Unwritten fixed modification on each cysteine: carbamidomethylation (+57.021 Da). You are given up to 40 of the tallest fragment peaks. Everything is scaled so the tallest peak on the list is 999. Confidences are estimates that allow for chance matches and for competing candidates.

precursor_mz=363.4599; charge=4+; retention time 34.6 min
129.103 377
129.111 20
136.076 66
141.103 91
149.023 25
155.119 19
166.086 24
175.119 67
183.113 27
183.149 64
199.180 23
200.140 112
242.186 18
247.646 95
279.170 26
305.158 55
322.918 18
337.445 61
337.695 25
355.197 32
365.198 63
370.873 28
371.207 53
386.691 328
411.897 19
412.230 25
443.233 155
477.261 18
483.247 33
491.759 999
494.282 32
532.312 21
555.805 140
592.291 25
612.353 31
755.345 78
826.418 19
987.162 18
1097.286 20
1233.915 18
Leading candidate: NLIKPLYDRYR, 99%
Modifications: none
Formula: C67H107N19O17
Theoretical neutral mass: 1449.8092 Da
Mass error: +0.9 ppm
Cleavages seen: 8 of 10
Precursor neutral mass: 1449.810 Da
Residues whose order the peaks leave open: N1-L2, R9-Y10
Ion assignments: imm(Y) (136.076); y1 (175.119); a2 (200.140); int IK (242.186); y3++ (247.646); y4++ (305.158); y8+++ (370.873); y5++ (386.691); y6++ (443.233); y3-NH3 (477.261); y7-NH3++ (483.247); y7++ (491.759); y3 (494.282); y8++ (555.805); y9++ (612.353); y5-NH3 (755.345)

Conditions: Biological source: Homo sapiens. The digesting enzyme was trypsin. Spectra were acquired by HCD fragmentation.